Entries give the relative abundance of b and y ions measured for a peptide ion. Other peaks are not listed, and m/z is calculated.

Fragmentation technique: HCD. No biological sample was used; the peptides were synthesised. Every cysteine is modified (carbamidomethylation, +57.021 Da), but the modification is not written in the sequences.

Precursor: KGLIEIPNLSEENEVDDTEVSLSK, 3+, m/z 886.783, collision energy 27
147.1128 -> I=8.5 "y1";
234.1448 -> I=25.3 "y2";
299.2078 -> I=3.6 "b3";
347.2289 -> I=10.8 "y3";
412.2918 -> I=10.8 "b4";
433.2607 -> I=3.8 "b8++";
434.2609 -> I=41.3 "y4";
489.8028 -> I=5.4 "b9++";
533.3188 -> I=21.9 "b10++";
533.3293 -> I=21.9 "y5";
541.3344 -> I=19.4 "b5";
654.4185 -> I=100.0 "b6";
662.3614 -> I=16.4 "b12++";
662.3719 -> I=16.4 "y6";
719.3828 -> I=7.9 "b13++";
763.4196 -> I=13.5 "y7";
783.9041 -> I=55.3 "b14++";
865.5142 -> I=34.1 "b8";
878.4465 -> I=30.3 "y8";
978.5983 -> I=32.9 "b9";
993.4735 -> I=96.0 "y9";
1002.9658 -> I=13.5 "y18++";
1065.6302 -> I=13.5 "b10";
1092.5419 -> I=62.8 "y10";
1194.6729 -> I=18.4 "b11";
1221.5845 -> I=19.3 "y11";
1323.7155 -> I=10.7 "b12";
1335.6274 -> I=18.0 "y12";
1464.6700 -> I=8.8 "y13"

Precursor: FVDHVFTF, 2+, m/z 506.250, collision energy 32
166.0863 -> I=100.0 "y1";
247.1441 -> I=7.1 "b2";
267.1339 -> I=31.3 "y2";
299.6528 -> I=2.2 "b5++";
499.2299 -> I=55.0 "b4";
598.2984 -> I=62.3 "b5";
745.3668 -> I=30.2 "b6";
765.3566 -> I=6.0 "y6";
846.4145 -> I=12.9 "b7";
864.4250 -> I=2.4 "y7"

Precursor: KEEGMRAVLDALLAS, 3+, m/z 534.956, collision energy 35
106.0499 -> I=24.8 "y1";
177.0870 -> I=32.3 "y2";
258.1448 -> I=1.5 "b2";
290.1711 -> I=1.7 "y3";
366.1789 -> I=0.1 "b6++";
387.1874 -> I=0.7 "b3";
401.6974 -> I=0.4 "b7++";
444.2089 -> I=0.2 "b4";
451.2317 -> I=2.3 "b8++";
507.7737 -> I=7.1 "b9++";
565.2872 -> I=21.9 "b10++";
575.2494 -> I=0.2 "b5";
600.8057 -> I=100.0 "b11++";
657.3477 -> I=91.8 "b12++";
713.8898 -> I=14.0 "b13++";
731.3505 -> I=0.5 "b6";
749.4083 -> I=1.2 "b14++";
802.3876 -> I=0.7 "b7";
901.4560 -> I=1.5 "b8";
1014.5401 -> I=1.3 "b9";
1129.5670 -> I=1.4 "b10";
1200.6041 -> I=4.1 "b11";
1313.6882 -> I=0.4 "b12"

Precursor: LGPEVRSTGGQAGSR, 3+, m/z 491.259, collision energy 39
171.1128 -> I=9.7 "b2";
175.1190 -> I=28.2 "y1";
195.6084 -> I=2.3 "y4++";
262.1510 -> I=6.0 "y2";
319.1725 -> I=14.9 "y3";
390.2096 -> I=24.6 "y4";
488.7496 -> I=8.8 "y10++";
518.2681 -> I=3.1 "y5";
538.2838 -> I=65.9 "y11++";
602.8051 -> I=42.7 "y12++";
632.3110 -> I=8.5 "y7";
649.3284 -> I=4.1 "b14++";
651.3315 -> I=43.4 "y13++";
679.8422 -> I=100.0 "y14++";
733.3588 -> I=5.2 "y8";
820.3907 -> I=10.8 "y9"

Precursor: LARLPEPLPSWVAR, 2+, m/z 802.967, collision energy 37
175.1190 -> I=80.4 "y1";
185.1284 -> I=18.1 "b2";
341.2296 -> I=50.2 "b3";
389.2345 -> I=7.1 "b7++";
680.4090 -> I=42.9 "b6";
710.9066 -> I=5.7 "y12++";
715.3886 -> I=17.9 "y6";
890.5458 -> I=35.3 "b8";
925.5254 -> I=90.4 "y8";
1074.6306 -> I=9.8 "b10";
1151.6207 -> I=100.0 "y10";
1264.7048 -> I=19.3 "y11"

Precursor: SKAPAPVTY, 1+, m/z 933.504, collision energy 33
182.0812 -> I=1.5 "y1";
216.1343 -> I=9.9 "b2";
283.1288 -> I=29.5 "y2";
287.1714 -> I=9.0 "b3";
382.1973 -> I=1.8 "y3";
384.2242 -> I=7.7 "b4";
455.2613 -> I=33.6 "b5";
479.2500 -> I=100.0 "y4";
550.2871 -> I=8.9 "y5";
552.3140 -> I=2.7 "b6";
647.3399 -> I=66.5 "y6";
651.3824 -> I=18.1 "b7";
718.3770 -> I=23.3 "y7";
752.4301 -> I=10.4 "b8";
846.4720 -> I=1.4 "y8"

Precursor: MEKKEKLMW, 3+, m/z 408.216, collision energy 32
205.0972 -> I=100.0 "y1";
259.1438 -> I=1.7 "b4++";
261.0904 -> I=18.9 "b2";
336.1376 -> I=23.0 "y2";
387.7126 -> I=5.8 "b6++";
389.1853 -> I=6.6 "b3";
417.7307 -> I=3.5 "y6++";
444.2546 -> I=24.2 "b7++";
481.7782 -> I=10.1 "y7++";
509.7748 -> I=10.5 "b8++";
517.2803 -> I=7.5 "b4";
546.2995 -> I=7.0 "y8++";
577.3167 -> I=9.6 "y4";
646.3229 -> I=8.5 "b5";
706.3593 -> I=6.8 "y5";
774.4178 -> I=6.4 "b6";
834.4542 -> I=17.8 "y6";
887.5019 -> I=23.7 "b7"